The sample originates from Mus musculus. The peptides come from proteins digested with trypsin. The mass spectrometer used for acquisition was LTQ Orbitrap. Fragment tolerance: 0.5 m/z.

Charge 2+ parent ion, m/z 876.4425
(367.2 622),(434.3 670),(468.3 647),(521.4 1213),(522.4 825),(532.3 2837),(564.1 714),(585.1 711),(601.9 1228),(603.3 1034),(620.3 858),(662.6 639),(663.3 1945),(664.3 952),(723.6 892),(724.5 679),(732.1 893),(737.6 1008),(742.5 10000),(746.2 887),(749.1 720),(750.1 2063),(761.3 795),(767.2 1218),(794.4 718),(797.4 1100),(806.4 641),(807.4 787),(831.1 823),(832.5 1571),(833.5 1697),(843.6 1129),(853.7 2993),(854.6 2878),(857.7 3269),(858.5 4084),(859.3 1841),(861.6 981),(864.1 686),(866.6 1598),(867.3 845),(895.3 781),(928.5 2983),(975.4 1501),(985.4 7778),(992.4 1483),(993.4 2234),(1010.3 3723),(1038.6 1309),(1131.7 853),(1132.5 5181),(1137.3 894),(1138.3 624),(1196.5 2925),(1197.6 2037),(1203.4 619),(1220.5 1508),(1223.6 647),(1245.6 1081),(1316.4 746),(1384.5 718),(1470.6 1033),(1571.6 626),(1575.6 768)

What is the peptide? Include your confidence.
1. SAFSNLFGGEPLSYTR(+6) 99%

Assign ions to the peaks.
742.5	y6
985.4	y9
1132.5	y10
1010.3	b10
928.5	y8
532.3	y4
993.4	b10-NH3
1220.5	b12
992.4	b10-H2O
767.2	b7
797.4	y14++
1245.6	y11
603.3	b6-NH3
1470.6	b14
620.3	b6
807.4	b8-NH3
1575.6	y14-H2O
806.4	b8-H2O
1571.6	b15
1203.4	b12-NH3

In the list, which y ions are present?
y4, y6, y8, y9, y10, y11 and y14.